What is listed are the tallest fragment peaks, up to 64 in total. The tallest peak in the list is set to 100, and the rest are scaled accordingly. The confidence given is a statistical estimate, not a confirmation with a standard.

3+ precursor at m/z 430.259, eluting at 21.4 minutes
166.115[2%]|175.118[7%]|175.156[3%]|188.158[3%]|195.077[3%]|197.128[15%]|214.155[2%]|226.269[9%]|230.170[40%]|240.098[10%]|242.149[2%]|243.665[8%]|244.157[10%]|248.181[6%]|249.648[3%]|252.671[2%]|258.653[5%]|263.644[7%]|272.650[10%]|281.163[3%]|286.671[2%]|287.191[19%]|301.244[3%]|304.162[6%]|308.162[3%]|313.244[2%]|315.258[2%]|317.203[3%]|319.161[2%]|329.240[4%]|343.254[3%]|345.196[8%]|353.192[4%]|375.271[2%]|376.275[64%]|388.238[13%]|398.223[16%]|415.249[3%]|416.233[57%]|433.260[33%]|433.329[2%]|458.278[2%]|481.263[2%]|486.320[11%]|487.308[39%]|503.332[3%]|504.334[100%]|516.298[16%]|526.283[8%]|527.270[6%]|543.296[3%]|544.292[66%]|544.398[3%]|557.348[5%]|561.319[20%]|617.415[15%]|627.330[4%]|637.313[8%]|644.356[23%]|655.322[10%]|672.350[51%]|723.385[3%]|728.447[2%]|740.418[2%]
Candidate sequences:
#1 [TMT6plex]-GEQQIQK[TMT6plex]: near certain
Calculated mass: 1287.7552 Da
Share of listed intensity explained: 71%
Bond coverage: 6 of 6
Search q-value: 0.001
Source protein: FACT complex subunit SPT16 (SUPT16H, Q9Y5B9)
Residues: 498-504
Precursor neutral mass: 1287.755 Da
Peaks accounted for: 504.334 [y2], 544.292 [b3], 376.275 [y1], 416.233 [b2], 672.350 [b4], 230.170 [whole tag], 487.308 [y2-17], 644.356 [a4], 287.191 [b1], 398.223 [b2-18], 516.298 [a3], 617.415 [y3], 388.238 [a2], 486.320 [y2-18], 244.157 [y2-17^2], 655.322 [b4-17], 526.283 [b3-18], 527.270 [b3-17], 242.149 [QI internal], 728.447 [y4-17], 214.155 [QI-28 internal], 252.671 [y2^2]

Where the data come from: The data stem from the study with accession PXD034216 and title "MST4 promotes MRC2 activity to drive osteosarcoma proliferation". Species sampled: Homo sapiens. Experimental condition: strain: SaOS-2; material: osteosarcoma cells; tmt mix: MST4 overexpression and empty vector control, three replicates each. Enzymatic digestion was performed using trypsin. Run on Orbitrap Fusion, fragmented with HCD.